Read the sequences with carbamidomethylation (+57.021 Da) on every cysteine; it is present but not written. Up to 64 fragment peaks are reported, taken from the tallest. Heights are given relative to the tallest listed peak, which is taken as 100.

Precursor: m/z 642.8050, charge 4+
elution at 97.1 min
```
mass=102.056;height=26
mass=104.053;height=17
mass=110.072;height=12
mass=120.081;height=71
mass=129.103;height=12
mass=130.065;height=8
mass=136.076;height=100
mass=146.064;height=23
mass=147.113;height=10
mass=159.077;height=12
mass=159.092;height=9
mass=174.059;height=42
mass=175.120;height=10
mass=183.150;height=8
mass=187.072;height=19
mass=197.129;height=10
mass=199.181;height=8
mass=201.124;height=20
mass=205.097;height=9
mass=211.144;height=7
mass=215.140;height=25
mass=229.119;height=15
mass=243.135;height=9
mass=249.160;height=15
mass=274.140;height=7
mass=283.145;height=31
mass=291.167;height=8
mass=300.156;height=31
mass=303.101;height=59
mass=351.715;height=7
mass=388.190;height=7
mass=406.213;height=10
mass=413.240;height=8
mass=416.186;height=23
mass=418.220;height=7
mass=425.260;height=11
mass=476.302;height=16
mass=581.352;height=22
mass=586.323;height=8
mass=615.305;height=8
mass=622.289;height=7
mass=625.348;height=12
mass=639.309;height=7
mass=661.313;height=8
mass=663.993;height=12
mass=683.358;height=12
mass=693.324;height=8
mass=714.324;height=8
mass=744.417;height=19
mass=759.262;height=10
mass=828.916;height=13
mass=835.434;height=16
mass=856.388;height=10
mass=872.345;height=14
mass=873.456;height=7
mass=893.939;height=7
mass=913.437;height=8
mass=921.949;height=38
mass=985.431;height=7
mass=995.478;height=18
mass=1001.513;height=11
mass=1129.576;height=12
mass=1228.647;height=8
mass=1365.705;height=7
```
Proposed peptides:
* [+42.0106]-MELYFGEYQHVQQEYGVHLR (confidence 99%)
PTMs: acetylation on the N-terminus
Molecular formula: C117H166N30O34S
Mass error: +0.2 ppm
Matched intensity: 64%
Bonds covered: 15 of 19
Protein: Cingulin-like protein 1 (CGNL1, Q0VF96)
Protein positions: 1-20
Protein's organism: Homo sapiens
Neutral mass: 2567.191 Da
Assignments: Y immonium 136.08, F immonium 120.08, b2 303.10, b1 174.06, y15(2+) 921.95, E immonium 102.06, internal-EL-CO 215.14, a1 146.06, b3 416.19, y5 581.35, internal-GE 187.07, y6 744.42, y16(2+) 995.48, M immonium 104.05, y13(2+) 828.92, y11(2+) 683.36, y9 1129.58, H immonium 110.07, y16(3+) 663.99, internal-GE-CO 159.08, y8 1001.51, y3 425.26, y1 175.12, internal-FG 205.10, internal-EL 243.14, y15-NH3(2+) 913.44, y10 1228.65, a3 388.19, b15-H2O(2+) 985.43, y7 873.46, y11 1365.71

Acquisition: The sample is from Homo sapiens. The sample: material: kidney tissue; method: LC-MS/MS, Q Exactive HF. Proteins were subjected to digestion with trypsin. Fragment ions were generated by HCD.